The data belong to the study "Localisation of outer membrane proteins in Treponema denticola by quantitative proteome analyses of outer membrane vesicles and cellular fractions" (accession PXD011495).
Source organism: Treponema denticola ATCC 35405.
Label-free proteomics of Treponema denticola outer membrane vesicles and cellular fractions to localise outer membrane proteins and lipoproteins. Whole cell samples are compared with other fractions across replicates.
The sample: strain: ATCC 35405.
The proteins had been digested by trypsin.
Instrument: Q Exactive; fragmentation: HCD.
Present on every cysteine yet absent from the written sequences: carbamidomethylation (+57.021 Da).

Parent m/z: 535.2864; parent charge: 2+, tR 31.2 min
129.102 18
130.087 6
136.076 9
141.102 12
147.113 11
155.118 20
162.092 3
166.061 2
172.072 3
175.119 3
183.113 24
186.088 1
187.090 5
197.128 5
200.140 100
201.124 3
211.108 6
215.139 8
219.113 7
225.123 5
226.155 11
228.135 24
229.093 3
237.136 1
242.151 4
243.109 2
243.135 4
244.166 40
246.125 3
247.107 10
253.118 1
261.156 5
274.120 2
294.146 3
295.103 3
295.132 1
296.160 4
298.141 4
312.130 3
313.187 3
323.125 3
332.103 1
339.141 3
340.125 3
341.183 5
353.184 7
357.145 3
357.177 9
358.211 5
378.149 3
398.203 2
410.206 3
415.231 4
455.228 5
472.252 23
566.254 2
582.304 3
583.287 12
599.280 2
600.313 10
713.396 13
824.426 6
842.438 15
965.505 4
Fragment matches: y1-H2O 129.102, y1-NH3 130.087, y1 147.113, internal GN 172.072, internal QG 186.088, a2 200.140, b2-NH3 211.108, internal IE-CO 215.139, internal IE-H2O 225.123, y2-H2O 226.155, b2 228.135, internal GGN 229.093, internal LQ 242.151, internal QGG 243.109, internal IE 243.135, y2 244.166, y3-NH3 341.183, b3 357.177, y3 358.211, y4-NH3 398.203, y4 415.231, y5-NH3 455.228, y5 472.252, y6-NH3 583.287, y6 600.313, y7 713.396, y8-H2O 824.426, y8 842.438
Leading candidate: NIELQGGNPK
Confidence: secure
Close rivals: none found
Chemical formula: C45H76N14O16
Calculated mass: 1068.5564 Da
Protein's organism: Treponema denticola
Precursor neutral mass: 1068.558 Da